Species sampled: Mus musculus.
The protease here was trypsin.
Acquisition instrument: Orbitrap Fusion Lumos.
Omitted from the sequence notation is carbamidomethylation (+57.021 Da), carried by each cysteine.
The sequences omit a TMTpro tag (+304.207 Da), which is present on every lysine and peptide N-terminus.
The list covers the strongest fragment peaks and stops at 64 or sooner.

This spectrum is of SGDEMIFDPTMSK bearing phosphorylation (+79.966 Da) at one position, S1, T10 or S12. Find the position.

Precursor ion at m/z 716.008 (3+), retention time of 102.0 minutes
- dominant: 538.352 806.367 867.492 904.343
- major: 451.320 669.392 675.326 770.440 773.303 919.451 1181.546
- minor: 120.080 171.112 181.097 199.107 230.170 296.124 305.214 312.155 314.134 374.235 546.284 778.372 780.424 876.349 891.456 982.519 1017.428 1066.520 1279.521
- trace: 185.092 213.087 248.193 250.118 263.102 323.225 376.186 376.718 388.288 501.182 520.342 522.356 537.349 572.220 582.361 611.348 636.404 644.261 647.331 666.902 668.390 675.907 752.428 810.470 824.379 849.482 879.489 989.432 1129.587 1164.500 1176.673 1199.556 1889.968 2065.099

S1 fits b4 at 773.303, y5 at 867.492 and b5 at 904.343; the alternative, T10, fails to. Localization to S1 is in line with y2 at 538.352, y5 at 867.492 and b5 at 904.343; localization to S12 is not. The modified residue is S1: S(ph)GDEMIFDPTMSK.

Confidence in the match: very strong
What each peak is: 120.08: immonium F | 171.11: internal-PT-28 | 181.10: internal-PT-18 | 185.09: internal-DP-28 | 199.11: internal-PT | 213.09: internal-DP | 263.10: internal-FD | 296.12: internal-DPT-18 | 305.21: cleaved tag | 314.13: internal-DPT | 376.19: internal-IFD | 376.72: y4-18^2 | 451.32: y1 | 520.34: y2-18 | 538.35: y2 | 546.28: b3-98 | 644.26: b3 | 669.39: y3 | 675.33: b4-98 | 752.43: y4-18 | 770.44: y4 | 773.30: b4 | 806.37: b5-98 | 849.48: y5-18 | 867.49: y5 | 876.35: a5 | 904.34: b5 | 919.45: b6-98 | 982.52: y6 | 989.43: a6 | 1017.43: b6 | 1066.52: b7-98 | 1129.59: y7 | 1164.50: b7 | 1181.55: b8-98 | 1279.52: b8